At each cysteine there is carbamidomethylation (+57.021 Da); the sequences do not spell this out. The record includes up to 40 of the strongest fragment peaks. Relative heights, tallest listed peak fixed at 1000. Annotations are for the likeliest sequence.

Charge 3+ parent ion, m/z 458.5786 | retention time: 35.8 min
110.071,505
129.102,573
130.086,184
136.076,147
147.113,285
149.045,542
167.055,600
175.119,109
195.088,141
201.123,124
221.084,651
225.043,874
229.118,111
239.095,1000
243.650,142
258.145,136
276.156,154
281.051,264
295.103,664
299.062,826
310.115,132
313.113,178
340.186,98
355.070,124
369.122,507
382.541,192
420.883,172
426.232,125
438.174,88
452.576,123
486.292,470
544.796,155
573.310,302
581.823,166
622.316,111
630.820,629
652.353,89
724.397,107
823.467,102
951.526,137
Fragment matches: y1+ (147.113), y2+ (276.156), y4+ (486.292), y4++ (243.650), y6+ (724.397), y7+ (823.467), y8+ (951.526), y9++ (544.796), y10++ (573.310), y10+++ (382.541), y11++ (630.820), y11+++ (420.883), b2+ (229.118), y1-H2O+ (129.102), y1-NH3+ (130.086), a2+ (201.123), a3+ (258.145), precursor-H2O+++ (452.576), DGH internal (310.115), PIE internal (340.186), DGHQ internal (438.174), immonium H (110.071)
Best match: IDGHQVTHPIEK - high
Modified residues: none
Molecular formula: C60H96N18O19
Share of listed intensity explained: 41%
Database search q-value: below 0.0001
Observed mass: 1372.714 Da

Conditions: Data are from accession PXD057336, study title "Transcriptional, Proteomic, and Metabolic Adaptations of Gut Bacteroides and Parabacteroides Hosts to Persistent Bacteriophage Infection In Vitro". The proteins underwent trypsin digestion. Precursors were fragmented using HCD; instrument: Orbitrap Exploris 480.